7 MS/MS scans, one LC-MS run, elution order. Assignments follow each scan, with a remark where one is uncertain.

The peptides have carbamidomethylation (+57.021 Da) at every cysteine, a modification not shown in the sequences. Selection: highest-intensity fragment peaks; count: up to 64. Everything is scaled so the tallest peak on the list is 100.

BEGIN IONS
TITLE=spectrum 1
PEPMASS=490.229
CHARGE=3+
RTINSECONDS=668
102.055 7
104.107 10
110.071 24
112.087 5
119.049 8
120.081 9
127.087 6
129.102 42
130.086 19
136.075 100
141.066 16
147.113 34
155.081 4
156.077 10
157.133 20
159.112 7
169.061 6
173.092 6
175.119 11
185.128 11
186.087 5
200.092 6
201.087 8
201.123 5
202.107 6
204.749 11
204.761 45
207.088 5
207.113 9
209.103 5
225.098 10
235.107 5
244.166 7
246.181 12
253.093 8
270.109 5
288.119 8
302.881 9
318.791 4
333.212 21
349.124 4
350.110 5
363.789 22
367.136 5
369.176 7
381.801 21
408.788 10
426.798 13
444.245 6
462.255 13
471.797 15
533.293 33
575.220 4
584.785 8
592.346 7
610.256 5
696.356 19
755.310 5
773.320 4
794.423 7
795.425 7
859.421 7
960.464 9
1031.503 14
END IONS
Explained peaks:
- 147.113: y1
- 246.181: y2
- 333.212: y3
- 462.255: y4
- 533.293: y5
- 696.356: y6
- 859.421: y7
- 960.464: y8
- 1031.503: y9
- 584.785: y10 2+
- 186.087: b2
- 610.256: b6
- 773.320: b7
- 129.102: y1-H2O
- 130.086: y1-NH3
- 444.245: y4-H2O
- 169.061: b2-NH3
- 755.310: b7-H2O
- 155.081: internal AT-H2O
- 173.092: internal AT
- 201.087: internal AE
- 207.113: internal YA-CO
- 209.103: internal HA
- 225.098: internal N(+0.98)H-CO
- 235.107: internal YA
- 253.093: internal N(+0.98)H
- 270.109: internal AES-H2O
- 288.119: internal AES
- 367.136: internal NN(+0.98)H
- 102.055: immonium E
- 110.071: immonium H
- 136.075: immonium Y
Rank 1: ANN(+0.98)HATYYAESVK
Est. probability: 90%
Also possible: AN(+0.98)NHATYYAESVK, probability 10%
Modified residues: deamidation on N3
Taxon: Mus musculus
Residues whose order the peaks leave open: A1-N2

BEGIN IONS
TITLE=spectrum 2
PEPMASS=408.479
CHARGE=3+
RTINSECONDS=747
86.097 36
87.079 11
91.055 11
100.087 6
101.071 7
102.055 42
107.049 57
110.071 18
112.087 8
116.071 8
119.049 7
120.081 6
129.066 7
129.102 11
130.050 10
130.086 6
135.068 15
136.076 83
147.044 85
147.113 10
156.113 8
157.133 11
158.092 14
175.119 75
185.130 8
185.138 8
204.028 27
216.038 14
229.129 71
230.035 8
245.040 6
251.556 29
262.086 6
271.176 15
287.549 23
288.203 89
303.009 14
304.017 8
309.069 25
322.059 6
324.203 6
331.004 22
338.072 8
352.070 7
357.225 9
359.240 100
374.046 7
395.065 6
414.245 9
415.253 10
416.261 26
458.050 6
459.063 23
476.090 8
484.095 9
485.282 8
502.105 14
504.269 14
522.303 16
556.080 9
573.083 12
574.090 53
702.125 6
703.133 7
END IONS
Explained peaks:
- 175.119: y1
- 288.203: y2
- 359.240: y3
- 522.303: y4
- 458.050: b3
- 573.083: b4
- 702.125: b5
- 158.092: y1-NH3
- 271.176: y2-NH3
- 86.097: immonium L/I
- 101.071: immonium Q
- 102.055: immonium E
- 112.087: immonium R-NH3
- 136.076: immonium Y
Rank 1: M(+15.99)EQDEYALR and an iron(III) ion in place of three protons (+52.911 Da), position not fixed by the fragments
Est. probability: 90%
Taxon: Mus musculus

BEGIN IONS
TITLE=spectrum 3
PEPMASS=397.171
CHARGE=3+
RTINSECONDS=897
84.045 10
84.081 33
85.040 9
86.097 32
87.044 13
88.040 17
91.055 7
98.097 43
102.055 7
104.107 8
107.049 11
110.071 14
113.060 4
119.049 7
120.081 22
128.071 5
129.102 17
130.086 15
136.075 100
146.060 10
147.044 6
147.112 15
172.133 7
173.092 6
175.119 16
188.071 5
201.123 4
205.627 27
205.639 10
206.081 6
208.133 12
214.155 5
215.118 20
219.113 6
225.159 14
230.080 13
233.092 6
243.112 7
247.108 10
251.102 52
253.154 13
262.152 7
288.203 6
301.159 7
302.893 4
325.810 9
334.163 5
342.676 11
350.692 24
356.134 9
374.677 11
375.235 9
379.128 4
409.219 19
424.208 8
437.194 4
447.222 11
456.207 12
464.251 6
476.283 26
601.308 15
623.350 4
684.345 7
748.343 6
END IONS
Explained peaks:
- 147.112: y1
- 464.251: y3
- 601.308: y4
- 301.159: y4 2+
- 748.343: y5
- 374.677: y5 2+
- 456.207: y6 2+
- 129.102: y1-H2O
- 130.086: y1-NH3
- 447.222: y3-NH3
- 684.345: y5-CH4SO
- 342.676: y5-CH4SO 2+
- 424.208: y6-CH4SO 2+
- 88.040: a1
- 251.102: a2
- 84.081: immonium K-NH3
- 110.071: immonium H
- 136.075: immonium Y
Rank 1: DYYM(+15.99)HW(+31.99)VK
Est. probability: 75%

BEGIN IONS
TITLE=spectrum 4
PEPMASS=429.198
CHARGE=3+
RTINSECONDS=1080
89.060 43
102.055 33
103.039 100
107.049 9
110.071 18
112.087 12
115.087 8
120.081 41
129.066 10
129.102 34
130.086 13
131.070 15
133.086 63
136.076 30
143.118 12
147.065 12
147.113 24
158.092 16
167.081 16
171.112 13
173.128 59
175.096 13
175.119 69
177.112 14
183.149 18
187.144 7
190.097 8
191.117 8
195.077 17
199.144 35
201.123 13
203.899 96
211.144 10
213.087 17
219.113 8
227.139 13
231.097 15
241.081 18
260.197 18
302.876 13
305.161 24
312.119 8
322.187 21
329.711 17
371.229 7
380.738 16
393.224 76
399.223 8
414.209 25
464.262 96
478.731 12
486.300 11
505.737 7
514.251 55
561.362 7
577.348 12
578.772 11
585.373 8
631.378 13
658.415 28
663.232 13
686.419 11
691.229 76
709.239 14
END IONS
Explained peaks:
- 175.119: y1
- 322.187: y2
- 393.224: y3
- 464.262: y4
- 577.348: y5
- 478.731: y8 2+
- 514.251: y9 2+
- 578.772: y10 2+
- 709.239: b6
- 158.092: y1-NH3
- 305.161: y2-NH3
- 505.737: y9-NH3 2+
- 241.081: b2-H2O
- 312.119: b3-H2O
- 691.229: b6-H2O
- 102.055: a1
- 231.097: a2
- 112.087: immonium R-NH3
- 120.081: immonium F
Rank 1: EEAENNLAAFR + a sodium ion in place of a proton (+21.982 Da) (site open)
Est. probability: 90%
Taxon: Mus musculus

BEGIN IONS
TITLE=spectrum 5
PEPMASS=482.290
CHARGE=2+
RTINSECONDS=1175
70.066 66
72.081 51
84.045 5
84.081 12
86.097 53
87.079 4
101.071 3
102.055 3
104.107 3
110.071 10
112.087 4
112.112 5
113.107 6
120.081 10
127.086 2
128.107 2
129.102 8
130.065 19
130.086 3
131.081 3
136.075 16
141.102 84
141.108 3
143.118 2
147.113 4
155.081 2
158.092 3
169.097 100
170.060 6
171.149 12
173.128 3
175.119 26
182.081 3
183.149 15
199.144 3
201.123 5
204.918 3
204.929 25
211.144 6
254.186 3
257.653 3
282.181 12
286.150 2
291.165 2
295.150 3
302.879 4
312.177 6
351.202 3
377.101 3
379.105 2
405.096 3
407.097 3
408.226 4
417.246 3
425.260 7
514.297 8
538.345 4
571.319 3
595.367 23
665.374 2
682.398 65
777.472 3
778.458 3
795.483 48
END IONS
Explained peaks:
- 175.119: y1
- 312.177: y2
- 425.260: y3
- 538.345: y4
- 595.367: y5
- 682.398: y6
- 795.483: y7
- 169.097: b2
- 282.181: b3
- 158.092: y1-NH3
- 295.150: y2-NH3
- 665.374: y6-NH3
- 777.472: y7-H2O
- 778.458: y7-NH3
- 351.202: b4-H2O
- 408.226: b5-H2O
- 70.066: a1
- 141.102: a2
- 254.186: a3
- 173.128: internal LS-CO
- 201.123: internal LS
- 86.097: immonium L/I
- 110.071: immonium H
- 112.087: immonium R-NH3
Rank 1: (+26.02)-AALSGLLHR
Est. probability: 75%

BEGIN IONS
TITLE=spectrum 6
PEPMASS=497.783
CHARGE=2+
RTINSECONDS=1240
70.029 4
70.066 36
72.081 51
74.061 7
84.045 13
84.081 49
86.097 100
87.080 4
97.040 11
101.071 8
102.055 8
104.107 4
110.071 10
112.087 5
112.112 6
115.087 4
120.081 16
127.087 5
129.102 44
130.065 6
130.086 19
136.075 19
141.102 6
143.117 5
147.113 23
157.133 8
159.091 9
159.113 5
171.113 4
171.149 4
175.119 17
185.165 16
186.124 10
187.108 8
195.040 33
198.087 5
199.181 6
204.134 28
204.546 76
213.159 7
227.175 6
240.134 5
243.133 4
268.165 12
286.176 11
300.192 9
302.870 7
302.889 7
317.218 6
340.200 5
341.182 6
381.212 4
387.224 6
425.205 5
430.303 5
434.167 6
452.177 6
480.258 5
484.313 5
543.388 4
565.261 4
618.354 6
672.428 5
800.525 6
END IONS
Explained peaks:
- 147.113: y1
- 204.134: y2
- 317.218: y3
- 430.303: y4
- 543.388: y5
- 672.428: y6
- 800.525: y7
- 195.040: b2
- 452.177: b4
- 565.261: b5
- 129.102: y1-H2O
- 130.086: y1-NH3
- 186.124: y2-H2O
- 187.108: y2-NH3
- 300.192: y3-NH3
- 434.167: b4-H2O
- 484.313: internal KELL
- 84.045: immonium E-H2O
- 84.081: immonium K-NH3
- 86.097: immonium L/I
- 102.055: immonium E
Rank 1: GDKELLIGK plus a sodium ion in place of a proton (+21.982 Da), site not determined
Est. probability: 90%

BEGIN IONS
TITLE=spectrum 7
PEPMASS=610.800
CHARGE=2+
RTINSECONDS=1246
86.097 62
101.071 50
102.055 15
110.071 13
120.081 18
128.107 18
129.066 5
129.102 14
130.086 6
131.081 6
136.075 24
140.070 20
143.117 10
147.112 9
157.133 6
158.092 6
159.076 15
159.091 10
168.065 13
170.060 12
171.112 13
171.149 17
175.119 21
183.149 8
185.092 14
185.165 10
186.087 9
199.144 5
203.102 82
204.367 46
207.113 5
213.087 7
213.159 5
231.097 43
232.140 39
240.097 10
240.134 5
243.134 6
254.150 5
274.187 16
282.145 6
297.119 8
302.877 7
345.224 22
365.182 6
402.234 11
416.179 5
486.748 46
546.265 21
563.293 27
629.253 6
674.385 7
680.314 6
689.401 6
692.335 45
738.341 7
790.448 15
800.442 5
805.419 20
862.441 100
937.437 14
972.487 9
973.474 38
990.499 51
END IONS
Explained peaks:
- 175.119: y1
- 232.140: y2
- 345.224: y3
- 563.293: y4
- 692.335: y5
- 805.419: y6
- 862.441: y7
- 990.499: y8
- 231.097: b2
- 416.179: b4
- 158.092: y1-NH3
- 546.265: y4-NH3
- 972.487: y8-H2O
- 973.474: y8-NH3
- 486.748: y8-H2O 2+
- 213.087: b2-H2O
- 203.102: a2
- 143.117: internal GL-CO
- 171.112: internal GL
- 186.087: internal QG
- 243.134: internal LE
- 86.097: immonium L/I
- 101.071: immonium Q
- 102.055: immonium E
- 159.091: immonium W
Rank 1: TEQGLEW(+31.99)IGR
Est. probability: 90%
Modified residues: dioxidation on W7
Residues whose order the peaks leave open: T1-E2

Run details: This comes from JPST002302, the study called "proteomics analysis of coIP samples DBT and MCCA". The sample was sourced from Mus musculus. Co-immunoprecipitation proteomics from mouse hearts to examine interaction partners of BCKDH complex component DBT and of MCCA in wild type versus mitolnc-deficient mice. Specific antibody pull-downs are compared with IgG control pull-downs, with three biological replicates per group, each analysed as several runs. Experimental condition: treatment: IgG control pull-down. Digestion: trypsin. Acquired on Q Exactive with HCD.